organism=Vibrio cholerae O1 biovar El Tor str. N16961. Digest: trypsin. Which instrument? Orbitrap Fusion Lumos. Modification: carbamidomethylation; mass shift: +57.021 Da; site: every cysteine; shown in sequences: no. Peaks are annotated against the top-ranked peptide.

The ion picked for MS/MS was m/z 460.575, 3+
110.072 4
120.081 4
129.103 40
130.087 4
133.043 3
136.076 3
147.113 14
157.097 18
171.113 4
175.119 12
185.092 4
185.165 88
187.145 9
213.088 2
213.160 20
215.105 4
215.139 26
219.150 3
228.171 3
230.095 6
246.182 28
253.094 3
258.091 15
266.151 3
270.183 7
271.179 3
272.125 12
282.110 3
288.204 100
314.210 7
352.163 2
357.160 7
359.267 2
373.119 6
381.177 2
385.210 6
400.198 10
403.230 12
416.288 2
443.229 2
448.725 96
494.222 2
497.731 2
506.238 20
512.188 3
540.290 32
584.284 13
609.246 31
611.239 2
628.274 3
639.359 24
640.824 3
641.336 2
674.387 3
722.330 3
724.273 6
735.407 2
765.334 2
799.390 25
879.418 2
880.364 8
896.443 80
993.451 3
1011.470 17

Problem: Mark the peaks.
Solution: 110.072 imm H; 129.103 int(GV-CO); 133.043 imm C(cam); 157.097 int(GV); 171.113 int(LG); 175.119 y1; 185.092 int(DP-CO); 185.165 a2; 213.088 int(DP); 213.160 b2; 215.105 int(VD); 230.095 int(PC-CO); 253.094 int(HD); 258.091 int(PC); 270.183 b3; 271.179 y2-NH3; 272.125 int(GVD); 288.204 y2; 352.163 int(VHD); 357.160 int(PCV); 373.119 int(DPC); 385.210 int(LGVD); 400.198 y6(2+); 403.230 y3; 448.725 y7(2+); 494.222 int(PCVH); 497.731 y8-NH3(2+); 506.238 y8(2+); 540.290 y4; 584.284 y10(2+); 609.246 int(PCVHD); 639.359 y5; 640.824 y11(2+); 722.330 int(PCVHDI); 799.390 y6; 879.418 y7-NH3; 896.443 y7; 993.451 y8-H2O; 1011.470 y8

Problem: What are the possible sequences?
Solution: VLGVDPCVHDIR
Confidence: high